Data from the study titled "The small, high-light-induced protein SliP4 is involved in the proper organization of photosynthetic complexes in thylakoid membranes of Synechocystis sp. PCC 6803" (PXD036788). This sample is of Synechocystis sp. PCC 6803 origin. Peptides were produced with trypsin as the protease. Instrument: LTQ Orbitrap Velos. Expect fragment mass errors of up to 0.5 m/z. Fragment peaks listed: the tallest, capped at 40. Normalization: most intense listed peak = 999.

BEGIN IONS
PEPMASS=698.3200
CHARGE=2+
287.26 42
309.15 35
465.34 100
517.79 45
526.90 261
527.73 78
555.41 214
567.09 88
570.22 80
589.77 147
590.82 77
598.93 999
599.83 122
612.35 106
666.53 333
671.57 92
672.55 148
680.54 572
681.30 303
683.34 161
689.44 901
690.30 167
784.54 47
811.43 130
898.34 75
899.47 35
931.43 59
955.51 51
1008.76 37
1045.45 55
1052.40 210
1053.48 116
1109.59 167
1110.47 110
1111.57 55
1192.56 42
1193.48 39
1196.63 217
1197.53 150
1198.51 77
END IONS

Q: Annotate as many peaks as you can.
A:
- 465.34: y4
- 612.35: y5
- 683.34: y6
- 811.43: y7
- 898.34: y8
- 955.51: y9
- 1052.40: y10
- 526.90: y10 2+
- 1109.59: y11
- 555.41: y11 2+
- 1196.63: y12
- 598.93: y12 2+
- 287.26: b3
- 784.54: b9
- 931.43: b10
- 1045.45: b11
- 1192.56: b12
- 517.79: y10-H2O 2+
- 689.44: prec-H2O 2+
- 899.47: y8 iso1
- 1053.48: y10 iso1
- 1110.47: y11 iso1
- 1193.48: b12 iso1
- 1197.53: y12 iso1

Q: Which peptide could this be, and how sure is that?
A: AQSGPGSQAM[+15.9949]NFGK 0.99

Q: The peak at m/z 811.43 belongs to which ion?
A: mz=811.43; ion=y7; description=the last 7 residues (QAMNFGK), charge 1+

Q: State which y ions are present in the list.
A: y4, y5, y6, y7, y8, y9, y10, y11 and y12.